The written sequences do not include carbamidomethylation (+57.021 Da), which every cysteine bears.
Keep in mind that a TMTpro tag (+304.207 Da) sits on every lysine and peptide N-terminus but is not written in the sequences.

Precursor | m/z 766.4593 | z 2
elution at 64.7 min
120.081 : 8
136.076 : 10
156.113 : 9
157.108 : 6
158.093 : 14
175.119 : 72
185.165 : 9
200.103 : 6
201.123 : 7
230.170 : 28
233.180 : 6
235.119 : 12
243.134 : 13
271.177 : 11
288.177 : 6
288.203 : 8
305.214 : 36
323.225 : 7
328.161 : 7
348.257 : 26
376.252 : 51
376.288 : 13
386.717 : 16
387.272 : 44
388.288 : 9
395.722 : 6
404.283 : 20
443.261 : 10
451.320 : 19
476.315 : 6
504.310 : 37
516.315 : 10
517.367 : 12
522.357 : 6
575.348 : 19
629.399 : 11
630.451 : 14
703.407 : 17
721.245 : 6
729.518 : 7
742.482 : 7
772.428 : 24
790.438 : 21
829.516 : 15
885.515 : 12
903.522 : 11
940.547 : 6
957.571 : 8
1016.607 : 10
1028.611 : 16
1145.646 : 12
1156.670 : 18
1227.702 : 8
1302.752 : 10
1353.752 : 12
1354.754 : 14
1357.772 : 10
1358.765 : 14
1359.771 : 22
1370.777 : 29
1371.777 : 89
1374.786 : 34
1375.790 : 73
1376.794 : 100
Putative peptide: AQAQSILEVLR (0.99)
Theoretical neutral mass: 1530.9054 Da; Share of listed intensity explained: 47%; Backbone bonds with an ion: 10 of 10; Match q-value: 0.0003; Neutral mass: 1530.904 Da; Residues whose order the peaks leave open: none
Labelled peaks: 175.12 (y1 +R) | 288.20 (y2 +L) | 387.27 (y3 +V) | 516.32 (y4 +E) | 629.40 (y5 +L) | 742.48 (y6 +I) | 829.52 (y7 +S) | 957.57 (y8 +Q) | 1028.61 (y9 +A) | 1156.67 (y10 +Q) | 376.25 (b1 +A) | 504.31 (b2 +Q) | 575.35 (b3 +A) | 703.41 (b4 +Q) | 790.44 (b5 +S) | 903.52 (b6 +I) | 1016.61 (b7 +L) | 1145.65 (b8 +E) | 157.11 (y1-H2O) | 158.09 (y1-NH3) | 271.18 (y2-NH3) | 940.55 (y8-NH3) | 772.43 (b5-H2O) | 885.52 (b6-H2O) | 1227.70 (b9-NH3) | 348.26 (a1) | 476.32 (a2) | 200.10 (internal QA) | 201.12 (internal SI) | 243.13 (internal LE) | 328.16 (internal QAQ) | 305.21 (cleaved tag)

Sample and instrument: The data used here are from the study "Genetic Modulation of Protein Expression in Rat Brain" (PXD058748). Sample from Rattus norvegicus. The proteins underwent trypsin digestion. Instrument: Orbitrap Fusion, HCD.